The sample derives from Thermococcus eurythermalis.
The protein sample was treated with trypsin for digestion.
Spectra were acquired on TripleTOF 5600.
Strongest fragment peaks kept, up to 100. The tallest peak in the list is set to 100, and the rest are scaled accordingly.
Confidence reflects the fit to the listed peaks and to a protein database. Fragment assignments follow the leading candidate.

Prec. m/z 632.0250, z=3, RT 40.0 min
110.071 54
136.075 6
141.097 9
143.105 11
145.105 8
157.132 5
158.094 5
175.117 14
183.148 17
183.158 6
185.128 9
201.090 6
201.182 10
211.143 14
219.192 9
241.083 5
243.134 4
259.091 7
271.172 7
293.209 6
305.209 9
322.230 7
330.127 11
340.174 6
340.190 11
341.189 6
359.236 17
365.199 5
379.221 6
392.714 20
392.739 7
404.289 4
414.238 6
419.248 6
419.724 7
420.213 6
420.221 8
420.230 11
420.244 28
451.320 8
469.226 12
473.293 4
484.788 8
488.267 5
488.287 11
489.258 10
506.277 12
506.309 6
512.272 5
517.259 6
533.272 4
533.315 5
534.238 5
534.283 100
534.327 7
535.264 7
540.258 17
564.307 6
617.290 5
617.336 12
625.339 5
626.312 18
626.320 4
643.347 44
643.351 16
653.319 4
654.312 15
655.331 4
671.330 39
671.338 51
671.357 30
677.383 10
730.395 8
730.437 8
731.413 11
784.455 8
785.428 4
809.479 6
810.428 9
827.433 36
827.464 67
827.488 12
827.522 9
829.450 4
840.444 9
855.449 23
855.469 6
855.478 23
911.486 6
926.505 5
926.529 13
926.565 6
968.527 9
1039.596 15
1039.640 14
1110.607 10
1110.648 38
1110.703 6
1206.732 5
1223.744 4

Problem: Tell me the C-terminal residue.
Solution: Residue: arginine (R).

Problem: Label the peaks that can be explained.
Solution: 110.07 immonium H; 157.13 int. LA-CO; 158.09 y1-NH3; 175.12 y1; 183.15 int. PL-CO; 185.13 int. LA; 201.09 int. EA; 211.14 int. PL; 241.08 int. EE-H2O; 243.13 int. LE; 259.09 int. EE; 271.17 y2-NH3; 305.21 whole tag; 330.13 int. EEA; 340.19 int. PLE; 359.24 y3; 365.20 int. NHL; 392.71 b4 2+; 414.24 y7 2+; 419.72 b5-NH3 2+; 420.24 b1; 469.23 int. PLEE; 484.79 b6 2+; 488.29 y4; 506.28 a2; 517.26 b2-NH3; 534.28 b2; 534.33 b7 2+; 617.34 y5; 643.35 a3; 653.32 b3-H2O; 654.31 b3-NH3; 671.34 b3; 730.40 y6; 784.46 b4; 809.48 y7-H2O; 810.43 y7-NH3; 827.46 y7; 855.47 b5; 926.53 y8; 968.53 b6; 1039.60 y9; 1110.65 y10; 1206.73 y11-NH3; 1223.74 y11

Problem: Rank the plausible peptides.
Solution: [iTRAQ8plex]-DNHLALVPLEEAIR
Estimated probability: 0.99
Other possibilities: none close